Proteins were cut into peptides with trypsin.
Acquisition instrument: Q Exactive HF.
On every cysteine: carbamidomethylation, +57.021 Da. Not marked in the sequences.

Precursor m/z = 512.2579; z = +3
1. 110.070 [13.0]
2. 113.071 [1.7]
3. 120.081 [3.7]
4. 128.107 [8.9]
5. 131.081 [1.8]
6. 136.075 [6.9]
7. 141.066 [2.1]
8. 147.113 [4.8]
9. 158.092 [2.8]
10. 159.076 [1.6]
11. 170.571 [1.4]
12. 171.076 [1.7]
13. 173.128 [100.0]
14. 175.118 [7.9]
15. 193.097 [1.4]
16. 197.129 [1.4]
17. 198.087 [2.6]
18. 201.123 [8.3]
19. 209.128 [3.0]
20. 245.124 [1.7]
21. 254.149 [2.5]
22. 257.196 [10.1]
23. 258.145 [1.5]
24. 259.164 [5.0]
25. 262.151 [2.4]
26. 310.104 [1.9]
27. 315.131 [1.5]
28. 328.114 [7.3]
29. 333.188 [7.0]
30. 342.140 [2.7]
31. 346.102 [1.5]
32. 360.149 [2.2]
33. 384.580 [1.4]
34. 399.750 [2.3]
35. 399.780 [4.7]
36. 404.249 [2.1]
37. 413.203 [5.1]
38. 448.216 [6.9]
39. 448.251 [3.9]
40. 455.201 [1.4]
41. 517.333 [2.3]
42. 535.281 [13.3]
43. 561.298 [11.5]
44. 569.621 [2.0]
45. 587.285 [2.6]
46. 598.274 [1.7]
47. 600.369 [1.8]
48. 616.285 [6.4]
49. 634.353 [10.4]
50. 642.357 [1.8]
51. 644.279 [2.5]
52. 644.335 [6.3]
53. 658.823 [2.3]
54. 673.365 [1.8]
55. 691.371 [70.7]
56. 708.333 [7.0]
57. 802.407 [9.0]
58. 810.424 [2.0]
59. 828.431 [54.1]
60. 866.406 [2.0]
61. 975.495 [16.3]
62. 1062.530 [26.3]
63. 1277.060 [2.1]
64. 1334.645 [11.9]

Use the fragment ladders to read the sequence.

Converting the precursor at m/z 512.2579 (3+) to neutral mass gives 1533.752 Da.

y series, C-terminal residue first, counted from water plus a proton (19.018):
y1 175.118: +156.100 = R
y2 262.151: +87.033 = S
y4 448.251: +186.100 = a gap, perhaps S + V
y5 535.281: +87.030 = S
y6 634.353: +99.072 = V
y7 691.371: +57.018 = G
y8 828.431: +137.060 = H
y9 975.495: +147.064 = F
y10 1062.530: +87.035 = S
y 1334.645: +272.115 = a gap that this step does not resolve
Difference between MH+ and the last y ion: 200.11 = a gap, perhaps L/I + S, or T + V

Reading the b ions from the N-terminus, with a proton (1.007) as the start:
b2 201.123: +200.116 = a gap, perhaps L/I + S, or T + V
b3 258.145: +57.022 = G

Between the cleavages of b 258.145 and y 1062.530, by the precursor mass: 215.09 = a gap, perhaps N + T, or Q + S

Combined: <200.116>G<215.09>SFHGVS<186.100>SR. These steps give only the mass of each gap.

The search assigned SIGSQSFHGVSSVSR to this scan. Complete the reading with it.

Gap 200.116 -> SI (200.116)
Gap 215.09 -> SQ (215.091)
Gap 186.100 -> SV (186.100)
Its calculated mass is 1533.754 Da, and the precursor gives 1533.752.

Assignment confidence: 0.99
Peak assignments: 110.070: Imm-H | 120.081: Imm-F | 158.092: y1-NH3 | 173.128: a2 | 175.118: y1 | 201.123: b2 | 245.124: y2-NH3 | 258.145: b3 | 262.151: y2 | 360.149: internal GSQS | 448.251: y4 | 535.281: y5 | 587.285: y11-NH3++ | 634.353: y6 | 658.823: y13-H2O++ | 673.365: y7-H2O | 691.371: y7 | 810.424: y8-H2O | 828.431: y8 | 975.495: y9 | 1062.530: y10 | 1334.645: y13